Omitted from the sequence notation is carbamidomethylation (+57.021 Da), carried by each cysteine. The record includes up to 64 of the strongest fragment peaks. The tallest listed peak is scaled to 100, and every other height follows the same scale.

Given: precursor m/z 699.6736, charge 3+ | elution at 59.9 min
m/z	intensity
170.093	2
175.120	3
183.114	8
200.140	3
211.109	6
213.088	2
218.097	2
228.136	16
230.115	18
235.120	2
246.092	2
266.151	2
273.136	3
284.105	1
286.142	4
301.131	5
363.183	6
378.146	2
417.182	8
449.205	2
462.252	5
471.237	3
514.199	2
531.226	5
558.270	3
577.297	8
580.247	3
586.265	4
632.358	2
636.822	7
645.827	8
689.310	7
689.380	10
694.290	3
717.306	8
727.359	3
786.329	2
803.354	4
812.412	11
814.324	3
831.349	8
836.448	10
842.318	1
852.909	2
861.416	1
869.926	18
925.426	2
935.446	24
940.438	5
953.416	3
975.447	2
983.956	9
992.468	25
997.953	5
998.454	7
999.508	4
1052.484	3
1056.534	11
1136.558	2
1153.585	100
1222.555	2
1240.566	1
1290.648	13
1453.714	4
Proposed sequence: INMDK[Acetyl]YHPGYFGK[Acetyl]VGMR - 0.90
Elemental formula: C95H141N25O25S2; Calculated monoisotopic mass: 2095.9972 Da; Explained intensity: 75%; Backbone bonds with an ion: 15 of 16; Protein: Large ribosomal subunit protein uL15 (RPL28, P02406); Species: Saccharomyces cerevisiae; Measured neutral mass: 2095.999 Da; Order not shown by the fragments: G15-M16
Fragment matches: 175.120 -> y1, 363.183 -> y3, 462.252 -> y4, 632.358 -> y5, 689.380 -> y6, 836.448 -> y7, 999.508 -> y8, 1056.534 -> y9, 1153.585 -> y10, 577.297 -> y10^2, 1290.648 -> y11, 645.827 -> y11^2, 1453.714 -> y12, 727.359 -> y12^2, 812.412 -> y13^2, 869.926 -> y14^2, 935.446 -> y15^2, 992.468 -> y16^2, 228.136 -> b2, 1136.558 -> y10-17, 861.416 -> y14-17^2, 983.956 -> y16-17^2, 211.109 -> b2-17, 200.140 -> a2, 218.097 -> internal NM-28, 235.120 -> internal HP, 246.092 -> internal NM, 273.136 -> internal YH-28, 286.142 -> internal DK[Acetyl], 301.131 -> internal YH, 417.182 -> internal MDK[Acetyl], 449.205 -> internal DK[Acetyl]Y, 471.237 -> internal K[Acetyl]YH, 531.226 -> internal NMDK[Acetyl], 580.247 -> internal MDK[Acetyl]Y, 586.265 -> internal DK[Acetyl]YH

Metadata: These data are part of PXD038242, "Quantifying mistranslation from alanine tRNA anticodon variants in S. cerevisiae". The sample originates from Saccharomyces cerevisiae. Sample details: material: cells; medium: medium lacking leucine and uracil. enzyme=trypsin. Measured on Orbitrap Eclipse (HCD).